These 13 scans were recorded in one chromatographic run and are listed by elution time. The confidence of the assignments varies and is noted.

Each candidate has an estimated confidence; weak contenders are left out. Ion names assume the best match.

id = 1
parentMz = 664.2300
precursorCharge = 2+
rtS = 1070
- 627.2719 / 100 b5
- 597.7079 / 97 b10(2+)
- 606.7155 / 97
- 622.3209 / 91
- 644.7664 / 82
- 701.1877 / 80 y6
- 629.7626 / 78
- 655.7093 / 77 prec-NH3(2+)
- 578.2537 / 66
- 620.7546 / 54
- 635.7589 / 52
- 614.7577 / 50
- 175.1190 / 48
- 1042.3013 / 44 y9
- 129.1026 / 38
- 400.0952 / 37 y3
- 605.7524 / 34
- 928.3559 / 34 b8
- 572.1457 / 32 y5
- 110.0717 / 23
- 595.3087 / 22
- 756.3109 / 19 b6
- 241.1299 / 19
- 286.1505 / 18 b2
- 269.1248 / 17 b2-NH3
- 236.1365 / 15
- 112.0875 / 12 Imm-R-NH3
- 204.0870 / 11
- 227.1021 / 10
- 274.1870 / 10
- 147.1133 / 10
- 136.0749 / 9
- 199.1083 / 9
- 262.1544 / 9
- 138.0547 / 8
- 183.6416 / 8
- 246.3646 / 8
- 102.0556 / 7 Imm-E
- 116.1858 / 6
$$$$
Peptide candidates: {"REPEDEGDEDD plus a sodium ion in place of a proton (+21.982 Da), site not determined": "90%"}
Protein: Acidic leucine-rich nuclear phosphoprotein 32 family member (ANP32A, A0A8V0Z1K7)

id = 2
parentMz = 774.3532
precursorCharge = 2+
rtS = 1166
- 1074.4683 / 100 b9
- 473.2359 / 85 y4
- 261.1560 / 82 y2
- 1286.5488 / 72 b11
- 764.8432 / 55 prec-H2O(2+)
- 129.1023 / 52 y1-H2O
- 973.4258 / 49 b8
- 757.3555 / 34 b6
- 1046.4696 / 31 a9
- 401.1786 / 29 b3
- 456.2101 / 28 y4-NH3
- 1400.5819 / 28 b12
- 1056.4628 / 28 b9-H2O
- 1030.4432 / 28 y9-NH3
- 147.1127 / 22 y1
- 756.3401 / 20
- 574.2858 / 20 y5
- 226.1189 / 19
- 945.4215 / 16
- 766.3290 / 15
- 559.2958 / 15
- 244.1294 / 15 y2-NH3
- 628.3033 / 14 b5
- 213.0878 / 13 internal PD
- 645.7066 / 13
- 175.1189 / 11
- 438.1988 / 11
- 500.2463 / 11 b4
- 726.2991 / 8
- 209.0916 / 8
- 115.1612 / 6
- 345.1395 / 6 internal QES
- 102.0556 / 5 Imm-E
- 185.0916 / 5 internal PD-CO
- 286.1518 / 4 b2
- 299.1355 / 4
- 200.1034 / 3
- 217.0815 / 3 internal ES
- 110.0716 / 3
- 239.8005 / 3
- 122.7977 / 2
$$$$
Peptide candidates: {"REDVQESETPDNK picked at isotope +1": "99%"}
PTMs: none
Formula: C61H99N19O28
Protein: Nucleolar and coiled-body phosphoprotein 1 (NOLC1, A0A8V0Z6M3)

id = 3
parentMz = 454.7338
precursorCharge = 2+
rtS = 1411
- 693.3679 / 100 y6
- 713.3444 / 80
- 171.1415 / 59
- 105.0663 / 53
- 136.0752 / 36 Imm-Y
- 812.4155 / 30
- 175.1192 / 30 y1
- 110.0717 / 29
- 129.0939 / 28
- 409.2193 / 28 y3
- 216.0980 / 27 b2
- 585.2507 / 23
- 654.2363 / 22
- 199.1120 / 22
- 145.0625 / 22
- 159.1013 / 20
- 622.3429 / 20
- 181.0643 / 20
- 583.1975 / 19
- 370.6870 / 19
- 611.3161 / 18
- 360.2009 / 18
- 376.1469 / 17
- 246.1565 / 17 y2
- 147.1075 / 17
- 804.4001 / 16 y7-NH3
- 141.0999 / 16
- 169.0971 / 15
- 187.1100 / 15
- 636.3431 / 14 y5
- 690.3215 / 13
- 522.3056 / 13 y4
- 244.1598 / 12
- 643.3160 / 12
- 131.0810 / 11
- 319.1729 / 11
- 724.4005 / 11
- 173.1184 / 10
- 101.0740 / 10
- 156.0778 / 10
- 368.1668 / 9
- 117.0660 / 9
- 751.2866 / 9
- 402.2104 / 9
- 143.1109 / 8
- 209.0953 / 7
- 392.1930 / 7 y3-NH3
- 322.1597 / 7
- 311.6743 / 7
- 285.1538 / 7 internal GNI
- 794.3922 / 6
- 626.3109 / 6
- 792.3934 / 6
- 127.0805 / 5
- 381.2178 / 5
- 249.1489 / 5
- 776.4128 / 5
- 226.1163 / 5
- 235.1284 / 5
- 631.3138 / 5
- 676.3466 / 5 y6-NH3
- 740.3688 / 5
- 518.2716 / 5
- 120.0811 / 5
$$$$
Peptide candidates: {"SQGNIYAR": "99%"}
PTMs: none
Formula: C38H61N13O13
Error: +2.1 ppm
Protein: N-acyl-aliphatic-L-amino acid amidohydrolase (ACY1, A0A8V1AGV2)

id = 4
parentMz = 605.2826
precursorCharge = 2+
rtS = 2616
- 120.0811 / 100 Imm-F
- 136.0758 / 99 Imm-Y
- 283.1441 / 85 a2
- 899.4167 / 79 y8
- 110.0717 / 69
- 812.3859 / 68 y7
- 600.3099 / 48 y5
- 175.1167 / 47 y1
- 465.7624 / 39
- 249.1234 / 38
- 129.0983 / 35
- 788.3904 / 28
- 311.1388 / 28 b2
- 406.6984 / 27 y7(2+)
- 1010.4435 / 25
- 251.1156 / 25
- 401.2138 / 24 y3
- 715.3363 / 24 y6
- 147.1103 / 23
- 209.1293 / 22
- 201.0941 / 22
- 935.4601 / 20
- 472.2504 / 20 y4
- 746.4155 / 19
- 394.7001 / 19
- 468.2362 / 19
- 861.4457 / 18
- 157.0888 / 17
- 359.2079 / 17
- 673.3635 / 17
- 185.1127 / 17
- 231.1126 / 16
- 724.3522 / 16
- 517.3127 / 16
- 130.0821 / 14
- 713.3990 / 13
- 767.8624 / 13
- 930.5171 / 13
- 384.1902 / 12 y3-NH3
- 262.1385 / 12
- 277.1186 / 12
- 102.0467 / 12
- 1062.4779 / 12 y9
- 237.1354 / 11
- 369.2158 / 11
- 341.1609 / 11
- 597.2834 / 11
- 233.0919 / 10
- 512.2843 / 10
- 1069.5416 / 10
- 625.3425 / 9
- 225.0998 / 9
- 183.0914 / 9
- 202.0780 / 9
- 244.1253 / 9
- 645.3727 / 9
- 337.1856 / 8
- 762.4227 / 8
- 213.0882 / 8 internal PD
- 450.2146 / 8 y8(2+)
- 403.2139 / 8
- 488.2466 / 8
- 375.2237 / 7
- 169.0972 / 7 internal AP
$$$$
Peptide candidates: {"FYSPDQAPER": "99%"}
PTMs: none
Formula: C54H76N14O18
Error: +3.7 ppm
Protein: Platelet-derived growth factor receptor beta (PDGFRB, A0A8V0YZE5)

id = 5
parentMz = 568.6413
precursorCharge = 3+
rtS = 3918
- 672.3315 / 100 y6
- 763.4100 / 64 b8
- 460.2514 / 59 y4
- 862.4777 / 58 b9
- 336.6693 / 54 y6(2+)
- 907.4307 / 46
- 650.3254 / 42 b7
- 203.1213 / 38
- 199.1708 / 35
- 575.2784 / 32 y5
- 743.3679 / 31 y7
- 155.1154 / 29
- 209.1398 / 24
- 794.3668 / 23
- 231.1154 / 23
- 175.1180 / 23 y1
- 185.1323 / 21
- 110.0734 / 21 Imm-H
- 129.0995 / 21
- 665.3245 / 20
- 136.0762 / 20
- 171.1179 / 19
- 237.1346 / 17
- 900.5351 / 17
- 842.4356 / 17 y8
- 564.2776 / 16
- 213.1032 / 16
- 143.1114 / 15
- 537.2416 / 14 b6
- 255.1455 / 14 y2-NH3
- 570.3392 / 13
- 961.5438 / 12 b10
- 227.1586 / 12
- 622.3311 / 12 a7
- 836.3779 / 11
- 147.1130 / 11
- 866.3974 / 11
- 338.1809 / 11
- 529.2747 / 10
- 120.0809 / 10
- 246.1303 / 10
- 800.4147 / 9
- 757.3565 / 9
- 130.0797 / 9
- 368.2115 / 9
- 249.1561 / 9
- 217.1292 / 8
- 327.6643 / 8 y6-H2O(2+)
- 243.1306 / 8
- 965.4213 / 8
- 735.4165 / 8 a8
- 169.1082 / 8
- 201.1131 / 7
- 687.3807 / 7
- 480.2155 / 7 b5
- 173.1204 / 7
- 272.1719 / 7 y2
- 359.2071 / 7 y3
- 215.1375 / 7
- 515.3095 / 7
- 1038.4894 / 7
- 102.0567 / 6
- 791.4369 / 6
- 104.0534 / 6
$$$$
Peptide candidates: {"AAAEHGLIVVAPDTSPR": "99%"}
PTMs: none
Formula: C74H122N22O24
Error: +1.1 ppm
Protein: S-formylglutathione hydrolase (ESD, A0A8V0XAV4)

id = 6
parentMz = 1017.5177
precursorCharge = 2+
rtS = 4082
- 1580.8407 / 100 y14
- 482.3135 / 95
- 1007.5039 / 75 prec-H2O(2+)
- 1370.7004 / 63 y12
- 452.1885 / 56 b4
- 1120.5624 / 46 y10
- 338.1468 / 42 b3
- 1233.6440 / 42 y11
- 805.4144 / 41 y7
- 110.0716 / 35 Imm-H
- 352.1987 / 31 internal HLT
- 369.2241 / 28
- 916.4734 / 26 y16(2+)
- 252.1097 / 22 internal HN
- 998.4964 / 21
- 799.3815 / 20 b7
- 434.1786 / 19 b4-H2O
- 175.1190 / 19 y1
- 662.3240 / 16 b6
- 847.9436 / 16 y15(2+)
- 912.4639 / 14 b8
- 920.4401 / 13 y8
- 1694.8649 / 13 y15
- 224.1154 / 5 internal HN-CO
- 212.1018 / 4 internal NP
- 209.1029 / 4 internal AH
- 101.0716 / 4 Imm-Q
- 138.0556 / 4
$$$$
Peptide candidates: {"EAHNPIHLTVDTSLQNSR picked at isotope +2": "99%"}
PTMs: none
Formula: C85H138N28O30
Protein: Eukaryotic translation initiation factor 3 subunit F (EIF3F, A0A8V0ZBR5)

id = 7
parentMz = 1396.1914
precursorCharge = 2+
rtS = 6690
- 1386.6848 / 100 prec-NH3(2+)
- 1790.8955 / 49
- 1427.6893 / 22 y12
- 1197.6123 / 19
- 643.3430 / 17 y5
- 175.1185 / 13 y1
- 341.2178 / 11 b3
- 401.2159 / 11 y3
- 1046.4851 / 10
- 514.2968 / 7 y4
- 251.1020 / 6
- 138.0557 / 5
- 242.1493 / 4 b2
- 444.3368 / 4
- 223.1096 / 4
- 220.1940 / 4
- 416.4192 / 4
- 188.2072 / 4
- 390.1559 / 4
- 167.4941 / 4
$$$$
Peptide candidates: {"QLVVLDEEHEGISPDELKDELPER picked at isotope +2": "90%"}
PTMs: none
Formula: C120H193N31O45
Protein: Glia maturation factor beta (GMFB, A0A8V0ZF63)

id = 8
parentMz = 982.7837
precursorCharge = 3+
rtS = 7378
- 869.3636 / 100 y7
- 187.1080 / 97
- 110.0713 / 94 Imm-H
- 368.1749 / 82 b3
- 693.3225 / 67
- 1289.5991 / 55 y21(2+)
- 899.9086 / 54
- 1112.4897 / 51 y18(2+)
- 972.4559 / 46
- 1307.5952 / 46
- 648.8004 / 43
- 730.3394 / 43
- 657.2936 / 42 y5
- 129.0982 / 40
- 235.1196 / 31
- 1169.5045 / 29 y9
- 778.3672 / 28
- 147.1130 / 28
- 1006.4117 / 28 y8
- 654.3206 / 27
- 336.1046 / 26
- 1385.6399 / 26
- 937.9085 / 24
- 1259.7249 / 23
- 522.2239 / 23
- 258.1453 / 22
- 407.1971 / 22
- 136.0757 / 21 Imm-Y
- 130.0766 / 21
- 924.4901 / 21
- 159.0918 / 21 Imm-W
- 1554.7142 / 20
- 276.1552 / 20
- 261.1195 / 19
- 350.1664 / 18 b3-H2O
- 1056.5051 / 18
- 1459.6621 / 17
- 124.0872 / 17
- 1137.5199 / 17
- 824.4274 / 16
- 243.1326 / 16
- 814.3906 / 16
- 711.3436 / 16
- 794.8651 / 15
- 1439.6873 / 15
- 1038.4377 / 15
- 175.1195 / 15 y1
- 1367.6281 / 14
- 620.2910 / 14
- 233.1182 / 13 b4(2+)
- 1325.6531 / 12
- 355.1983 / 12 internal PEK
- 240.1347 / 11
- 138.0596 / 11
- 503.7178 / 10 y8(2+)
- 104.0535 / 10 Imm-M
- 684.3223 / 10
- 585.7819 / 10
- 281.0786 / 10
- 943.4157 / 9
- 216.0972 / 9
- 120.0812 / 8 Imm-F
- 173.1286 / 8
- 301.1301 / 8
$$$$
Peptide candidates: {"MVHPEKPQLGMIDNWYHPDC[+45.9877]FVSR picked at isotope +1": "90%"}
PTMs: methylthio (MMTS) blocking on C20
Formula: C131H193N35O35S4
Protein: Poly [ADP-ribose] polymerase 1 (PARP1, P26446)

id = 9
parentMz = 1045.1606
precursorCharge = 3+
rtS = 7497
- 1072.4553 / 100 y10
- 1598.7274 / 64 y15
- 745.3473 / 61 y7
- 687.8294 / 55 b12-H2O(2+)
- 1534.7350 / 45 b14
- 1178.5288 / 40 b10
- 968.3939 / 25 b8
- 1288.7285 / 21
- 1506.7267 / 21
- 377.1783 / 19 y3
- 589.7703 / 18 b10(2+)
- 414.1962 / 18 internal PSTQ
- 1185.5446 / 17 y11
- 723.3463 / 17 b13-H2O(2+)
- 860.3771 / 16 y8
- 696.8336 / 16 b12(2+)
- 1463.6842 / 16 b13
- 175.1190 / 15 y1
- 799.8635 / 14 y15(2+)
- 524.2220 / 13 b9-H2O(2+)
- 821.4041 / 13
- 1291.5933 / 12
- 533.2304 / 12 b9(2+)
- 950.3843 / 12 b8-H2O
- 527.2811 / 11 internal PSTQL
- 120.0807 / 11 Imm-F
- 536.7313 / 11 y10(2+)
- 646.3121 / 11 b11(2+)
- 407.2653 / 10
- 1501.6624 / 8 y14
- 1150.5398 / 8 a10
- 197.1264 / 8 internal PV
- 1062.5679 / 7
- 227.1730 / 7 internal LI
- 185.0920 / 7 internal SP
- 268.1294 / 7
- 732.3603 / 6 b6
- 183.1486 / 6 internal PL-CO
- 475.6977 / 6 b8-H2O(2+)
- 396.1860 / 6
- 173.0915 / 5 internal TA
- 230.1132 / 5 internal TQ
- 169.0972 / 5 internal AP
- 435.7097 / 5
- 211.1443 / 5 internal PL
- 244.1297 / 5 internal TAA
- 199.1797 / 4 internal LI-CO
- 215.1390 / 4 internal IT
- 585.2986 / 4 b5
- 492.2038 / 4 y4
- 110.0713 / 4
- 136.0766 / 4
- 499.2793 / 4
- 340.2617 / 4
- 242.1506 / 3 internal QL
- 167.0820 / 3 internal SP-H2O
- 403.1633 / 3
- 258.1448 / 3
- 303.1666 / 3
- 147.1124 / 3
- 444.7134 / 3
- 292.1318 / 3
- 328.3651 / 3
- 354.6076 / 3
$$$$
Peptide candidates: {"RPTETFC[+45.9877]SPLITAAPSTQLPDDGPVDSDR picked at isotope +1": "99%"}
PTMs: methylthio (MMTS) blocking on C7
Formula: C132H210N36O48S2

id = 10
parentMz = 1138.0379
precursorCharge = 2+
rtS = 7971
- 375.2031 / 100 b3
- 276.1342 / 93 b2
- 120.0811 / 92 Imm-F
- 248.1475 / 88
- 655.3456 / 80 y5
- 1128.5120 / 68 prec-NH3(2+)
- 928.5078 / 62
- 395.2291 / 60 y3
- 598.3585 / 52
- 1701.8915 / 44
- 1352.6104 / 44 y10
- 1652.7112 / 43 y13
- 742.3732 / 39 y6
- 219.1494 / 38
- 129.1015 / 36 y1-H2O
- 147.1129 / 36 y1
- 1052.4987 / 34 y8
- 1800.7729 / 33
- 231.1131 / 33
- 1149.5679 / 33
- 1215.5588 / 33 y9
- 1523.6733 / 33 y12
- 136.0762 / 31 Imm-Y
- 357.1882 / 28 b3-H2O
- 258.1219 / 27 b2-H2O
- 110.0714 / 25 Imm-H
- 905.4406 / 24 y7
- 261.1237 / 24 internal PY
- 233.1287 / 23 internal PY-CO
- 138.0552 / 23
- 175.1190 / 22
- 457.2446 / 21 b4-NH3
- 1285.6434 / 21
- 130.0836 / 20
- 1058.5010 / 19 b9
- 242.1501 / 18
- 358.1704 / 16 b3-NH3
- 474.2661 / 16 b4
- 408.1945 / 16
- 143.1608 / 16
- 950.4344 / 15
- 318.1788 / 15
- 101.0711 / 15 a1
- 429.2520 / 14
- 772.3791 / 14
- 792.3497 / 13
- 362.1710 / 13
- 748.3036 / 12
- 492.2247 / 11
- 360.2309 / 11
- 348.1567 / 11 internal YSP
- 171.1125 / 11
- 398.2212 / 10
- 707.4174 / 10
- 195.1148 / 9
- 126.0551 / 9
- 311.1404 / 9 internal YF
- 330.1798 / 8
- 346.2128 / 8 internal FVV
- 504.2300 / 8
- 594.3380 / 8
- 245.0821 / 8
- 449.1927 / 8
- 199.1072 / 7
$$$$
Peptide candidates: {"QFVVFEGNHYFYSPYFTK picked at isotope +2": "98%"}
PTMs: none
Formula: C113H145N23O28
Protein: Dolichyl-diphosphooligosaccharide--protein glycosyltransferase subunit 1 (A0A8V1AFT8)

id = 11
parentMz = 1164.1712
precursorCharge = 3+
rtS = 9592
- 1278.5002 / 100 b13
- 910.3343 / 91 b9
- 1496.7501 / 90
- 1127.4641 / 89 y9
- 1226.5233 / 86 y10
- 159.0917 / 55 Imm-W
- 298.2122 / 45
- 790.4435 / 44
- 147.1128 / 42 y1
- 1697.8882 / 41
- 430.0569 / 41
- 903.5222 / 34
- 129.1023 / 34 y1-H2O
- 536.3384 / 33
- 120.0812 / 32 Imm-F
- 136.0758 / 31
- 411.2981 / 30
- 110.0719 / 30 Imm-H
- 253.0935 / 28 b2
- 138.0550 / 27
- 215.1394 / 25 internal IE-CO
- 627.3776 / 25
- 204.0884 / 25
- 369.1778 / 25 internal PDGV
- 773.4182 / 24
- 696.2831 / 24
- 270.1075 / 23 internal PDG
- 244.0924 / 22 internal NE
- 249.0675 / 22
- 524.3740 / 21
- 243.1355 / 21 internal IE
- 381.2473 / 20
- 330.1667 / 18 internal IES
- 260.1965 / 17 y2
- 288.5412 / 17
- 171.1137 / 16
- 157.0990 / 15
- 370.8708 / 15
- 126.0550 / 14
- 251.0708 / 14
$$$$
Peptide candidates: {"DHGGPEGMEPDGVIESNWNEIVDNFDDM[+15.9949]NLK picked at isotope +1": "55%"}

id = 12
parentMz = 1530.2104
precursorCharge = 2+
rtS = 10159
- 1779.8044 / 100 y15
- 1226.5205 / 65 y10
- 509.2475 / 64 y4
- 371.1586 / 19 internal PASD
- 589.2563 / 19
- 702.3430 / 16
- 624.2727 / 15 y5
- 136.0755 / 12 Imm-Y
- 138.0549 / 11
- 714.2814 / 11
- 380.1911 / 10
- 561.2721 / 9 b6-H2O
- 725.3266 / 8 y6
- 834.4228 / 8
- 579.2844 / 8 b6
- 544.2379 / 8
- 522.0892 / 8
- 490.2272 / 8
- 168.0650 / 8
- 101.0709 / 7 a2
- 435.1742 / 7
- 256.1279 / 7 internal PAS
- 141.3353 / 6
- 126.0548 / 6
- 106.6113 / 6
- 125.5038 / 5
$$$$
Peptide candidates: {"AGSYSLPASDFALPDVELPSWMTN[+0.9840]GNYR": "60%"}

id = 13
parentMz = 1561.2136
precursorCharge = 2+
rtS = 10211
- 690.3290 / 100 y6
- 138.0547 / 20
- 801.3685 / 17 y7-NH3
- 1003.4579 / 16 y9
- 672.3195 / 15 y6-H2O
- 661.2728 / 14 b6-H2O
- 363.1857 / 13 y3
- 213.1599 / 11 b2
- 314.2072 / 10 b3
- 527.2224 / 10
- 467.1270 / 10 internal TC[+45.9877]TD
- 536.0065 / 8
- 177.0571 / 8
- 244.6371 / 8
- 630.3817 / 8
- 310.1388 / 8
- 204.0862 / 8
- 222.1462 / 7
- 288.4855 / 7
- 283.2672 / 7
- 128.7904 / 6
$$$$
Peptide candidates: {"VLTC[+45.9877]TDLEQGPNFFLDFENAQPTESEK picked at isotope +3": "60%"}

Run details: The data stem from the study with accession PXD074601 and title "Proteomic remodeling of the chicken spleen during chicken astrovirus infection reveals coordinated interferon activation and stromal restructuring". This one is from Gallus gallus. Recorded for this sample: strain: specific-pathogen-free White Leghorn; material: spleen; time: 4 days post-infection. The digesting enzyme was trypsin. The data come from Q Exactive.